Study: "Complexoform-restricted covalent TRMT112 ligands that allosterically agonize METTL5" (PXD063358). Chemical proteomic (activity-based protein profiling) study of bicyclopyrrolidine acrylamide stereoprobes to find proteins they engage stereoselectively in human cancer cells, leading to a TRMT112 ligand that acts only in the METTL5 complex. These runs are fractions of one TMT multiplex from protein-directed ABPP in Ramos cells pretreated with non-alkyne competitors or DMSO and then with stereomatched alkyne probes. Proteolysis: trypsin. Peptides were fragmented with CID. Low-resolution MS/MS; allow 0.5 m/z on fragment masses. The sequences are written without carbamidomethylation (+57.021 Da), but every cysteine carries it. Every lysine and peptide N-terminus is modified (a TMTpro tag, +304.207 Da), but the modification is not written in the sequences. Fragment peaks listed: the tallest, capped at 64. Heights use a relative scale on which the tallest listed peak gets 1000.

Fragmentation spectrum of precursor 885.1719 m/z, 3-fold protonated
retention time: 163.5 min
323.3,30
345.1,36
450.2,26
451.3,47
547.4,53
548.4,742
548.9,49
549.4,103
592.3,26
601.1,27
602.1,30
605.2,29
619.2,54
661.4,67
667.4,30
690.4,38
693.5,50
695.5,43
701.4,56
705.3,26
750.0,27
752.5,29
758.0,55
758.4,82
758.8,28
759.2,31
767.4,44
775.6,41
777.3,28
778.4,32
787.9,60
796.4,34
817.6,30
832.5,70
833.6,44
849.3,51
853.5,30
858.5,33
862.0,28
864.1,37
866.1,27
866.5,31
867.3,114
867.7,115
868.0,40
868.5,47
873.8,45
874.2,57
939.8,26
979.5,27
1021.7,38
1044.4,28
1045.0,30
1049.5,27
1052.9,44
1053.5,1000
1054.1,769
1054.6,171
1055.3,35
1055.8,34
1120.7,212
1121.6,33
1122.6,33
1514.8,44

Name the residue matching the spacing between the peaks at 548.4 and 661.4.
The difference is 113.0, which corresponds to leucine or isoleucine (L/I), residue mass 113.1.

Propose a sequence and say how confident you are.
- LM(+15.99)VNLTQPALLCFGNLPK - 0.99

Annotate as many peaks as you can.
y1 at 451.3; b2-H2O at 547.4; y2 at 548.4; y3 at 661.4; b10++ at 701.4; b11++ at 758.0; y11++ at 767.4; y4 at 775.6; b4 at 778.4; y5 at 832.5; y5 iso1 at 833.6; y6 at 979.5; b16++ at 1053.5; b7 at 1120.7; b11 at 1514.8

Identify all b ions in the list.
b4, b7, b10, b11 and b16.